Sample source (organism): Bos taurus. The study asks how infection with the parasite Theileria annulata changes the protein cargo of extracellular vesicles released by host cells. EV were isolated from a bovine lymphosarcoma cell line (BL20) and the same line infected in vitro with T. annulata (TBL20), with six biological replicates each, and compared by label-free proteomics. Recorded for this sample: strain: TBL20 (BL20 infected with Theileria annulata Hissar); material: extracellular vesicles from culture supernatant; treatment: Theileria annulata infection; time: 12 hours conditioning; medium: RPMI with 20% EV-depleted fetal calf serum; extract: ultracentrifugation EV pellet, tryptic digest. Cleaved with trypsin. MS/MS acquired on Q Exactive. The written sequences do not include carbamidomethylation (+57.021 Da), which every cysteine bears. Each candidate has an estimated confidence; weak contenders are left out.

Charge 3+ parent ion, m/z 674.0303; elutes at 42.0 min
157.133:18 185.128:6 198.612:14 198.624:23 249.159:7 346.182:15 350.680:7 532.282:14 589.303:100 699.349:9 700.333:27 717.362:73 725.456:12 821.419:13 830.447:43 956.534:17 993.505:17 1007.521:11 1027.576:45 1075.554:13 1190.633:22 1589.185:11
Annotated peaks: 589.30 [y6]; 717.36 [y7]; 1027.58 [b11]; 830.45 [y8]; 700.33 [y7-NH3]; 1190.63 [b12]; 993.51 [y9]; 956.53 [b10]; 346.18 [y3]; 532.28 [y5]; 725.46 [b7]; 699.35 [y7-H2O]
Best candidate: KPVVSTISSGAYLQGSVNGR 0.90
Modified residues: none; Formula: C87H146N26O29; Monoisotopic mass: 2019.0749 Da; Mass error: -2.9 ppm; Cleavages seen: 8 of 19